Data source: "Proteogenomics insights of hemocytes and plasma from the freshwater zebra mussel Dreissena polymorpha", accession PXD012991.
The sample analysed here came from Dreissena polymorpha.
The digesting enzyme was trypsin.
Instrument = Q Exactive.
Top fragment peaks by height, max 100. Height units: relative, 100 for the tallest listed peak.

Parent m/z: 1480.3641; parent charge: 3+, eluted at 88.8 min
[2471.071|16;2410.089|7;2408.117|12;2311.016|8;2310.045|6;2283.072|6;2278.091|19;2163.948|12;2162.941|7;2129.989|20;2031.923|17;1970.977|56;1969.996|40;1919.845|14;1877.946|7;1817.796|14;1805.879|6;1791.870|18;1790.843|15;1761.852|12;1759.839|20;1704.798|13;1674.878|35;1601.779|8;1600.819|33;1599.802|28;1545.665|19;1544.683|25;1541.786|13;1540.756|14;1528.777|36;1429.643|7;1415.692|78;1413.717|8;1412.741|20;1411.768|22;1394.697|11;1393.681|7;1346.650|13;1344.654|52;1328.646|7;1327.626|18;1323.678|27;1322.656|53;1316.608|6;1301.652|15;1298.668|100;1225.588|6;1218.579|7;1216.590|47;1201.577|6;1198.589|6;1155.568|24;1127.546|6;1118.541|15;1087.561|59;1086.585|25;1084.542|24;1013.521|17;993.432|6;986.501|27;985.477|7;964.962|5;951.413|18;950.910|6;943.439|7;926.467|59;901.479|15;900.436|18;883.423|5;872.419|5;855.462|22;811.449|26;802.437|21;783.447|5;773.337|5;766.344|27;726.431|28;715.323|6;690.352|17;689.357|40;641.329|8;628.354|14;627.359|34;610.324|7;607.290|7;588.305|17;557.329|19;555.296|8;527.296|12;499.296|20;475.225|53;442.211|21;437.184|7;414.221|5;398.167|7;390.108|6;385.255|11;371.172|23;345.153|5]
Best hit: IREQNGIDGTAC(cam)NDC(cam)LTIMFC(cam)PLC(cam)ALAQETMEVQNIPR
Posterior probability: 90%
Mods: carbamidomethylation on C12, carbamidomethylation on C15, carbamidomethylation on C21 and carbamidomethylation on C24
Chemical formula: C183H300N54O62S6
Mass error: +9.0 ppm
Matched intensity: 49%
Marked peaks:
int. C(cam)PL 371.172
y3 385.255
int. C(cam)ND 390.108
int. PLC(cam)A 442.211
y4 499.296
b4 527.296
int. PLC(cam)AL 555.296
y5-NH3 610.324
y5 627.359
b5 641.329
b13++ 715.323
y6 726.431
a7 783.447
b7 811.449
y7 855.462
b8 926.467
b17-H2O++ 950.910
b17-NH3++ 951.413
y17++ 985.477
y8 986.501
b10 1084.542
y9 1087.561
b11 1155.568
y10-H2O 1198.589
y10 1216.590
y11-NH3 1327.626
y11 1344.654
y12 1415.692
b13 1429.643
y13 1528.777
b14 1544.683
y14 1599.802
y14 isotope 1600.819
y15 1759.839
b16 1817.796
y17 1969.996
b18 2031.923
y18 2129.989
b19 2162.941
b19 isotope 2163.948
b20 2310.045
y20 2408.117